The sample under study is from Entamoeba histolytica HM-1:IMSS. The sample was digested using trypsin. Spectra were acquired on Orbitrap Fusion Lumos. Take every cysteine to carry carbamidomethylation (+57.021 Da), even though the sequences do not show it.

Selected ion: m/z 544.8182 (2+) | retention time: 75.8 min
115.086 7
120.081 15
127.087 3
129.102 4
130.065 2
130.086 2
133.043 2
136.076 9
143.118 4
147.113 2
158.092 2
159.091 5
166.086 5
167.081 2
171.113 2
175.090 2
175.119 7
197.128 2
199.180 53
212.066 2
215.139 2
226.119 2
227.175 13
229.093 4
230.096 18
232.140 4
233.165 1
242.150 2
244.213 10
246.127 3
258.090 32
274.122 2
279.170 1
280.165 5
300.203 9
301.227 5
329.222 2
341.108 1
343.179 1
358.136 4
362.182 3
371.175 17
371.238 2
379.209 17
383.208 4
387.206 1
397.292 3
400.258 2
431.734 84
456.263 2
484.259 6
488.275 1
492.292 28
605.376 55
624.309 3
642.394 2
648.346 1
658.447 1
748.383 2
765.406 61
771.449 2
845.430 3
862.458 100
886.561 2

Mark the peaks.
y1 +R 175.119, y2 +G 232.140, y3 +F 379.209, y4 +I 492.292, y5 +L 605.376, y6 +C 765.406, y6^2 383.208, y7 +P 862.458, y7^2 431.734, y8^2 +L 488.275, b2 +LL 227.175, b4 +PC 484.259, y1-17 158.092, y3-17 362.182, y6-17 748.383, y7-17 845.430, a2 199.180, a4 456.263, internal-PC-28 230.096, internal-CL-28 246.127, internal-PC 258.090, internal-CL 274.122, internal-LPC 371.175, internal-CLI 387.206, Imm-F 120.081, Imm-C(cam) 133.043

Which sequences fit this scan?
LLPCLIFGR
Confidence: high, 99%

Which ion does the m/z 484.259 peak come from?
m/z 484.259 is b4: the first 4 residues (LLPC), charge 1+.